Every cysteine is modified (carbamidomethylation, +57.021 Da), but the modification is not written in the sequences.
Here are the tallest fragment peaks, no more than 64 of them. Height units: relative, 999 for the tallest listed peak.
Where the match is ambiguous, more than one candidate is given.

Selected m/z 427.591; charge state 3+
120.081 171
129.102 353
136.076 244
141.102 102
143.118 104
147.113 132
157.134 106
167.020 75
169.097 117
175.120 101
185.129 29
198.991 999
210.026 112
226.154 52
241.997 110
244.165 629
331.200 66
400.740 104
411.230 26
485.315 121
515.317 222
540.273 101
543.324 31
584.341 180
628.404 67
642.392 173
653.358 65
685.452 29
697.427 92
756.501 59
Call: NKPAELLALSPK
Reliability: 0.99
Modified residues: none
Intensity explained: 36%
Backbone bonds with an ion: 7 of 11
Organism: Pseudomonas putida
Annotated peaks:
120.081 171 none
129.102 353 y1-H2O
136.076 244 none
141.102 102 none
143.118 104 none
147.113 132 y1
157.134 106 none
167.020 75 none
169.097 117 none
175.120 101 none
185.129 29 none
198.991 999 none
210.026 112 none
226.154 52 y2-H2O
241.997 110 none
244.165 629 y2
331.200 66 y3
400.740 104 none
411.230 26 b4
485.315 121 none
515.317 222 y5
540.273 101 b5
543.324 31 none
584.341 180 none
628.404 67 y6
642.392 173 none
653.358 65 b6
685.452 29 none
697.427 92 none
756.501 59 none

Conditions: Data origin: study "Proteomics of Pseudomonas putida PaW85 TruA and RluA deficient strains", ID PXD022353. Material from Pseudomonas putida KT2440 was analysed. Digestion enzyme: trypsin. The experiment used LTQ Orbitrap XL as its mass spectrometer.